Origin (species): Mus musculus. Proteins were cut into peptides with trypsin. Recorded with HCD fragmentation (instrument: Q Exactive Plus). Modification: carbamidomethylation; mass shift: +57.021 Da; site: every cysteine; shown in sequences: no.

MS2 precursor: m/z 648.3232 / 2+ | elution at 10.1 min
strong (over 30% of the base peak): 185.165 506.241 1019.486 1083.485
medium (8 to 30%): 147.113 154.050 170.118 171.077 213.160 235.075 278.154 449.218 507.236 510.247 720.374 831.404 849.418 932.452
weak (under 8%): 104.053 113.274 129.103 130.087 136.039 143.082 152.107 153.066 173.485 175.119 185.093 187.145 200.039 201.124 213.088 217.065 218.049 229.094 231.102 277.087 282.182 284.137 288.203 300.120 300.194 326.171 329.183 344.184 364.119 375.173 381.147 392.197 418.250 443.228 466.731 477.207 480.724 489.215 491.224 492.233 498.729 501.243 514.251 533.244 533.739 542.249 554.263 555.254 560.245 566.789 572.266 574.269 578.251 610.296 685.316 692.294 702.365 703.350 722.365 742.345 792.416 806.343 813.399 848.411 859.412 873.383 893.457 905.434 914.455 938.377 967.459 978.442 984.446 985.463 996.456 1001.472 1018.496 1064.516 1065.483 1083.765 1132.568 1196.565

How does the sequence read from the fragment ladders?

The precursor at m/z 648.3232 with charge 2+ has a neutral mass of 1294.632 Da.

Reading from the C-terminal end, the y series starts at water plus a proton (19.018):
y1 147.113: +128.095 = K
y2 278.154: +131.041 = M
y3 392.197: +114.043 = N
y4 449.218: +57.021 = G
y5 506.241: +57.023 = G
y? 720.374: +214.133 = a gap that may be L/I + T (this step gives no order)
y? 849.418: +129.044 = E
y? 996.456: +147.038 = M(+15.99)
y? 1083.485: +87.029 = S
y? 1196.565: +113.080 = L/I
MH+ - last y ion: 99.07 = V

In the b series, reading runs from the N-terminus and begins at a proton (1.007):
b2 213.160: +212.153 = a gap that may be L/I + V (this step gives no order)
b3 300.194: +87.034 = S
b? 1018.496: +718.302 = a stretch that the mass alone does not identify
What remains between the final b ion and the whole peptide (MH+, less water)? 259.13 = a gap that may be K + M (this step gives no order)

Putting the steps together: VLSM[Oxidation]E<gap 214.133>GGNMK. This is not a full sequence. L is written for L/I.

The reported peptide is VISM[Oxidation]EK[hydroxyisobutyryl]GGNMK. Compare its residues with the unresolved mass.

Gap 214.133 -> K[hydroxyisobutyryl] (214.132)
Total: 1294.626 Da calculated, 1294.632 Da from the precursor.

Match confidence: fairly high
Matched peaks:
y1	147.113
y2	278.154
y3	392.197
y4	449.218
y5	506.241
y6	720.374
y7	849.418
y8	996.456
y8^2+	498.729
y9	1083.485
y9^2+	542.249
y10	1196.565
b2	213.160
b3	300.194
b9	1018.496
y1-H2O	129.103
y1-NH3	130.087
y3-NH3	375.173
y5-NH3	489.215
y6-NH3	703.350
y7-H2O	831.404
y8-CH4SO	932.452
y8-H2O	978.442
y8-CH4SO^2+	466.731
y9-CH4SO	1019.486
y9-H2O	1065.483
y9-CH4SO^2+	510.247
y9-H2O^2+	533.244
y9-NH3^2+	533.739
y10-CH4SO	1132.568
b3-H2O	282.182
b9-NH3	1001.472
a2	185.165
int(IS)	201.124
int(SM[Oxidation]-H2O)	217.065
int(GGN)	229.094
int(SM[Oxidation])	235.075
int(M[Oxidation]E)	277.087
int(EK[hydroxyisobutyryl]-H2O)	326.171
int(K[hydroxyisobutyryl]GG)	329.183
int(EK[hydroxyisobutyryl])	344.184
int(SM[Oxidation]E)	364.119
int(K[hydroxyisobutyryl]GGN)	443.228
int(SM[Oxidation]EK[hydroxyisobutyryl])	578.251
M immonium	104.053